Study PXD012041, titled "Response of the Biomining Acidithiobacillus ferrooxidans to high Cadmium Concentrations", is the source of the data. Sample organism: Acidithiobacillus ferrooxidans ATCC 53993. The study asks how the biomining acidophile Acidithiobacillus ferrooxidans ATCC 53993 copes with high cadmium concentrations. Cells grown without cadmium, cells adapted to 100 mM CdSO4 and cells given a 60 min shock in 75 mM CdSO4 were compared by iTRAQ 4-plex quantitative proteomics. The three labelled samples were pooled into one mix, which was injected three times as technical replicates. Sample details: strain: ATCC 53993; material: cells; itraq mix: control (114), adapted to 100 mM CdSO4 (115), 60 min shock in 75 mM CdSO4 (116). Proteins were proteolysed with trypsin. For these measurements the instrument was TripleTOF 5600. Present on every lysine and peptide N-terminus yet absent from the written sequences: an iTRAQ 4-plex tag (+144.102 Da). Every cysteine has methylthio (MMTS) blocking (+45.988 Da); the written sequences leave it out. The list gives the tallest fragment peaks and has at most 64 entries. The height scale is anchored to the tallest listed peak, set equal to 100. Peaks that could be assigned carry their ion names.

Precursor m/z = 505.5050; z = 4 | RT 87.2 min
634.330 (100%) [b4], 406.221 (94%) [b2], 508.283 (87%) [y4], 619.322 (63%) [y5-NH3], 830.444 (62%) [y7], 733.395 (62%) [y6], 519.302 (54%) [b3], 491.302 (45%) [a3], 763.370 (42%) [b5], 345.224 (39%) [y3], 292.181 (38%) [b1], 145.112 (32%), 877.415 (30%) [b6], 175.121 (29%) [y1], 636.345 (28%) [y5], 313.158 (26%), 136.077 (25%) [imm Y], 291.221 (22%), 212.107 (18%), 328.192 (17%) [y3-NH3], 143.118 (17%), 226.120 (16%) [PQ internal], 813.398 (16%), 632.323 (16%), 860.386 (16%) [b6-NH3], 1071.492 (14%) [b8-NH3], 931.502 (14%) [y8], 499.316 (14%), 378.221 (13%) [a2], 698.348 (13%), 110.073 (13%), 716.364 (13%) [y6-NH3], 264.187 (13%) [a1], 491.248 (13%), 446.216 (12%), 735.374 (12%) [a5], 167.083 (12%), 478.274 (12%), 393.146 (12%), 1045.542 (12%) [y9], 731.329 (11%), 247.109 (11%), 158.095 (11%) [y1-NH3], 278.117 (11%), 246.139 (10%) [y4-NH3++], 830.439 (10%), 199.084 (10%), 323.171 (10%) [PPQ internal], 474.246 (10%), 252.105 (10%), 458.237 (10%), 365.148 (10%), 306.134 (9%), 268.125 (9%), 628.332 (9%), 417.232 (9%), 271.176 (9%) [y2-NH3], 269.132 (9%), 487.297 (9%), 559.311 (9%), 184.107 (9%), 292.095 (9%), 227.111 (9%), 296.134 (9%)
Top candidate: FNIDENPNTPPQYGIR
Conf.: 0.99
Molecular formula: C87[13C]3H135N24[15N]O28; Monoisotopic mass: 2017.9979 Da; Precursor error: -3.5 ppm; Matched intensity: 69%; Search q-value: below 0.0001; From protein: Thioredoxin (DN052_04375, A0A1S6GPA7); Protein's organism: Acidithiobacillus ferrooxidans; Measured neutral mass: 2017.991 Da; Residues whose order the peaks leave open: G14-I15